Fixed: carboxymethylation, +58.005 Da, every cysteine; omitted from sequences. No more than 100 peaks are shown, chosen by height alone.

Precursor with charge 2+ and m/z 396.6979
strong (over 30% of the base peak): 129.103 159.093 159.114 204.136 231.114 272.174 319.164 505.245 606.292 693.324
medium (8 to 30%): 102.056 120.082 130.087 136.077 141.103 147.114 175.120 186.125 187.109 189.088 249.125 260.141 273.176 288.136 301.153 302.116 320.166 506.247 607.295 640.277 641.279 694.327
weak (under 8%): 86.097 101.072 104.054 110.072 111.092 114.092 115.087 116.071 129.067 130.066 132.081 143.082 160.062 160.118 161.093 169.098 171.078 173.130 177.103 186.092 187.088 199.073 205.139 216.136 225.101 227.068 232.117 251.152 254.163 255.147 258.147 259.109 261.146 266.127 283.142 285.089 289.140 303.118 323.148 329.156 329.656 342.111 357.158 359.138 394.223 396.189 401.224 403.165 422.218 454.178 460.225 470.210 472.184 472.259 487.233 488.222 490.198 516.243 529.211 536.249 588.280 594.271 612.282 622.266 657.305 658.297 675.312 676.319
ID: VSTWDGK
Probability correct: 0.99
Modifications: none | Molecular formula: C35H53N9O12 | Calculated mass: 791.3814 Da | Intensity explained: 57% | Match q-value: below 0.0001 | Neutral mass: 791.381 Da
Peak assignments:
- 147.114: y1
- 204.136: y2
- 319.164: y3
- 505.245: y4
- 606.292: y5
- 693.324: y6
- 187.109: b2
- 129.103: y1-H2O
- 130.087: y1-NH3
- 186.125: y2-H2O
- 301.153: y3-H2O
- 487.233: y4-H2O
- 488.222: y4-NH3
- 588.280: y5-H2O
- 675.312: y6-H2O
- 169.098: b2-H2O
- 159.114: a2
- 161.093: int. ST-CO
- 171.078: int. ST-H2O
- 189.088: int. ST
- 260.141: int. TW-CO
- 288.136: int. TW
- 302.116: int. WD
- 359.138: int. WDG
- 403.165: int. TWD
- 490.198: int. STWD
- 159.093: immonium W
- 160.118: a2 13C
- 205.139: y2 13C
- 261.146: int. TW-CO 13C
- 289.140: int. TW 13C
- 303.118: int. WD 13C
- 320.166: y3 13C
- 506.247: y4 13C
- 607.295: y5 13C
- 676.319: y6-H2O 13C
- 694.327: y6 13C

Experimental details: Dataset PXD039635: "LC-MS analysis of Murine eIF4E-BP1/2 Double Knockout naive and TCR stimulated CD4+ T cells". Origin (species): Mus musculus. The digest was prepared with trypsin. The measurements were made on Orbitrap Fusion.